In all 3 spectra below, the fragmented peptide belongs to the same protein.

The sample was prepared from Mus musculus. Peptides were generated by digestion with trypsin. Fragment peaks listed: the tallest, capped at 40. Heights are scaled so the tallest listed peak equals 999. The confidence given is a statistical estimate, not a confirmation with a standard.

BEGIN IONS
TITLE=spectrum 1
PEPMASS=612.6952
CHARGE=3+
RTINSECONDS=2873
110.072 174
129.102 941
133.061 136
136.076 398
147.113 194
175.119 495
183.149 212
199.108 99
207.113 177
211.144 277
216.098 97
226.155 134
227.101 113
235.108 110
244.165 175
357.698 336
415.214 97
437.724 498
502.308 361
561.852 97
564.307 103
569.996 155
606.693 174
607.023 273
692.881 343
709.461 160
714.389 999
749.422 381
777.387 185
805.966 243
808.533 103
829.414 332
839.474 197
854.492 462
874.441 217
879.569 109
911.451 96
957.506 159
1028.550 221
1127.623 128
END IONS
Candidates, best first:
#1 KPLIGTVVAKDPDKAQR (confident, 99%)
Annotated peaks: 175.119 y1; 183.149 PL-CO internal; 211.144 PL internal; 226.155 b2; 357.698 y6 2+; 415.214 y7 2+; 502.308 y4; 561.852 b11 2+; 564.307 y10 2+; 569.996 y16 3+; 606.693 p-H2O 3+; 607.023 p-NH3 3+; 692.881 y13 2+; 709.461 b7; 714.389 y6; 749.422 y14 2+; 805.966 y15 2+; 808.533 b8; 829.414 y7; 854.492 y16 2+; 879.569 b9; 957.506 y8; 1028.550 y9; 1127.623 y10

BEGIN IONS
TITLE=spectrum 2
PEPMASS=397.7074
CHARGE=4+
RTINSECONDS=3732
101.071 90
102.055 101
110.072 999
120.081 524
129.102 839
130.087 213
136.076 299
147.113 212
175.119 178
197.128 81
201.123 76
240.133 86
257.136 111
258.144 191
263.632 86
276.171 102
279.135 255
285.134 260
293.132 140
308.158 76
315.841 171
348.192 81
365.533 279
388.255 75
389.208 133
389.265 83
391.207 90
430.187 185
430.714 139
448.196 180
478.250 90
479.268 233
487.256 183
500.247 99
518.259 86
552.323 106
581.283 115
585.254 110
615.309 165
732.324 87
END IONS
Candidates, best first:
#1 HFYHFKLPENQK (confident, 99%)
Annotated peaks: 101.071 Q immonium; 102.055 E immonium; 110.072 H immonium; 120.081 F immonium; 129.102 y1-H2O; 130.087 y1-NH3; 136.076 Y immonium; 147.113 y1; 257.136 a2; 258.144 y2-NH3; 276.171 FK internal; 285.134 b2; 293.132 b4 2+; 308.158 y5 2+; 430.187 b3-H2O; 430.714 b6 2+; 448.196 b3; 478.250 b7-H2O 2+; 487.256 b7 2+; 500.247 y4-H2O; 518.259 y4; 585.254 b4; 615.309 y5; 732.324 b5

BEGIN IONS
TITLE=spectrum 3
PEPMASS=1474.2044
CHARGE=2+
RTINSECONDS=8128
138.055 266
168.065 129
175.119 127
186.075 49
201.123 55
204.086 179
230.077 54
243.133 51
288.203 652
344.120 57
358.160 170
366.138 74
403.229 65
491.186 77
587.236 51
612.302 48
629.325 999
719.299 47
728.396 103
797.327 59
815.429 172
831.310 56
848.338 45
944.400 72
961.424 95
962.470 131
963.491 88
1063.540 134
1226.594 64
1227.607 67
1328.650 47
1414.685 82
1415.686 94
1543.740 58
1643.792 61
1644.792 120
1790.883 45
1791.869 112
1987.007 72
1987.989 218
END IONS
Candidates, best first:
#1 LEDINDNFPVFTQSTYTFSVPEDIR (confident, 99%)
Annotated peaks: 175.119 y1; 230.077 ND internal; 243.133 b2; 288.203 y2; 344.120 NDN internal; 358.160 b3; 403.229 y3; 491.186 NDNF internal; 612.302 y5-NH3; 629.325 y5; 728.396 y6; 797.327 b7-NH3; 815.429 y7; 944.400 b8-NH3; 961.424 b8; 1063.540 y9; 1226.594 y10; 1227.607 y10 isotope; 1414.685 y12; 1415.686 y12 isotope; 1643.792 y14

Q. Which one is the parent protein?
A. Cadherin-5 (Cdh5, P55284).

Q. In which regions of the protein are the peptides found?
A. LEDINDNFPVFTQSTYTFSVPEDIR (246-270), HFYHFKLPENQK (374-385), KPLIGTVVAKDPDKAQR (386-402).

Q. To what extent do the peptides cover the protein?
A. Coverage 7% (54/784 residues).